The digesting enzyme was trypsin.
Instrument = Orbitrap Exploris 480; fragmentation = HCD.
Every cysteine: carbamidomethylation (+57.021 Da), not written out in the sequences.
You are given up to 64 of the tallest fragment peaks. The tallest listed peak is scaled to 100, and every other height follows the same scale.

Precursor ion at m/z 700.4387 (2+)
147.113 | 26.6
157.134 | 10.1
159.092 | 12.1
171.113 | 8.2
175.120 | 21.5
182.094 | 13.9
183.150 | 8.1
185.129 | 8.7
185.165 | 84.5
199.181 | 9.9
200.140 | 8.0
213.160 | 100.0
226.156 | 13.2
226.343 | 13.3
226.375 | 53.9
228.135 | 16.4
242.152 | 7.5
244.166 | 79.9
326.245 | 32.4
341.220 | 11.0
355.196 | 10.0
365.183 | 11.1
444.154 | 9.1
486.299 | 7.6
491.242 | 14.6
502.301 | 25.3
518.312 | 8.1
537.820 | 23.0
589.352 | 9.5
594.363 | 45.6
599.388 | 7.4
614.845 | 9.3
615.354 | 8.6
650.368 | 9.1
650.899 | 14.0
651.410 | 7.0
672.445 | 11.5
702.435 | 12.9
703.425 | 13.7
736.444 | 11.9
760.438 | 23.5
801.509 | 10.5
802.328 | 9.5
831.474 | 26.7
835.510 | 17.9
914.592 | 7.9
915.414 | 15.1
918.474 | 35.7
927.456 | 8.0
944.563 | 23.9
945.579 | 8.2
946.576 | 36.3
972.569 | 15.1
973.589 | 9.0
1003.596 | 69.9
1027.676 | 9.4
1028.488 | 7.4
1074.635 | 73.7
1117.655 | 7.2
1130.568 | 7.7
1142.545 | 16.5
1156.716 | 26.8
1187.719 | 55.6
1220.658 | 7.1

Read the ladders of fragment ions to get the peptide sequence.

Precursor (2+) at m/z 700.4387: neutral mass 1398.863 Da.

y series, reading in from the C-terminus, initial value water plus a proton (19.018):
y1 147.113: +128.095 = K
y2 244.166: +97.053 = P
y4 486.299: +242.133 = a gap that could be E + L/I, or K + N
y6 736.444: +250.145 = a gap that could be H + L/I
y8 946.576: +210.132 = a gap that could be L/I + P
y9 1003.596: +57.020 = G
y10 1074.635: +71.039 = A
y11 1187.719: +113.084 = L/I
Going from the last y ion to the whole peptide (MH+): 212.15 = a gap that could be L/I + V

The b series goes from the N-terminus, and its starting value is a proton (1.007):
b2 213.160: +212.153 = a gap that could be L/I + V
b3 326.245: +113.085 = L/I
b? 801.509: +475.264 = a gap, not read here
b? 914.592: +113.083 = L/I
b? 1027.676: +113.084 = L/I
b? 1156.716: +129.040 = E
Remainder from the last b ion to MH+ minus water: 225.14 = a gap that could be K + P

b 801.509 plus y 736.444 differs from the neutral mass plus two protons by 137.08 = H

What the steps support is [212.153]LAG[210.132]HLLEPK; they leave the rest open. Mass does not tell L from I, so L stands for either.

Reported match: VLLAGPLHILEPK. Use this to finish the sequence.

212.153 = VL (calculated 212.152)
210.132 = PL (calculated 210.137)
Calculated mass 1398.860 Da; observed 1398.863 Da.

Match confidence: 0.99
Peak labels:
147.113	y1
157.134	LA-28 internal
185.129	LA internal
185.165	a2
213.160	b2
226.156	y2-18
242.152	LAG internal
244.166	y2
326.245	b3
355.196	y3-18
486.299	y4
502.301	y9^2
537.820	y10^2
594.363	y11^2
650.899	y12^2
736.444	y6
801.509	b8
914.592	b9
946.576	y8
1003.596	y9
1027.676	b10
1074.635	y10
1156.716	b11
1187.719	y11